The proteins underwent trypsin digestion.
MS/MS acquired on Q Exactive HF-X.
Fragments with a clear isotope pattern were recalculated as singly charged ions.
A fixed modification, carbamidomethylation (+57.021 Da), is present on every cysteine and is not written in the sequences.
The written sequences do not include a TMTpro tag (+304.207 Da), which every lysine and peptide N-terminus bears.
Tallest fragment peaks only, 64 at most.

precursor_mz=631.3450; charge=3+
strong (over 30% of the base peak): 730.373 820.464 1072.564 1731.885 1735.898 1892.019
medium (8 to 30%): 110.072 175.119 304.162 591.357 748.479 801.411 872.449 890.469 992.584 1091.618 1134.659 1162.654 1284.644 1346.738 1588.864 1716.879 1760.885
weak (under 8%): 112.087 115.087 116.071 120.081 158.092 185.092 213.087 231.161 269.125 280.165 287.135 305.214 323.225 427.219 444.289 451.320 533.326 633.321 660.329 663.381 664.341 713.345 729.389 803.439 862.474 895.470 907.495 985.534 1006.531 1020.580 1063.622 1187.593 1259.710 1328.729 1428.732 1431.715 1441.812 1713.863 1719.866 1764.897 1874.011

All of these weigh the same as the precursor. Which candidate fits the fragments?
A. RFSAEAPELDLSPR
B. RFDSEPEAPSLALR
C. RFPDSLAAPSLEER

Final answer: C, RFPDSLAAPSLEER.

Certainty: very strong, 99%
Fragment ions: 175.119 is y_1, 304.162 is y_2, 633.321 is y_5, 730.373 is y_6, 801.411 is y_7, 872.449 is y_8, 985.534 is y_9, 1072.564 is y_10, 1187.593 is y_11, 1284.644 is y_12, 1431.715 is y_13, 231.161 is b_1++, 820.464 is b_4, 907.495 is b_5, 1020.580 is b_6, 1091.618 is b_7, 1162.654 is b_8, 1259.710 is b_9, 1346.738 is b_10, 1588.864 is b_12, 158.092 is y_1-NH3, 287.135 is y_2-NH3, 713.345 is y_6-NH3, 591.357 is b_2-NH3, 803.439 is b_4-NH3, 890.469 is b_5-NH3, 1328.729 is b_10-H2O, 1441.812 is b_11-H2O, 992.584 is a_6, 1063.622 is a_7, 1134.659 is a_8, 1892.019 is precursor, 185.092 is internal PS, 213.087 is internal PD, 427.219 is internal PSLE, 112.087 is imm. R-NH3, 120.081 is imm. F, 305.214 is cleaved tag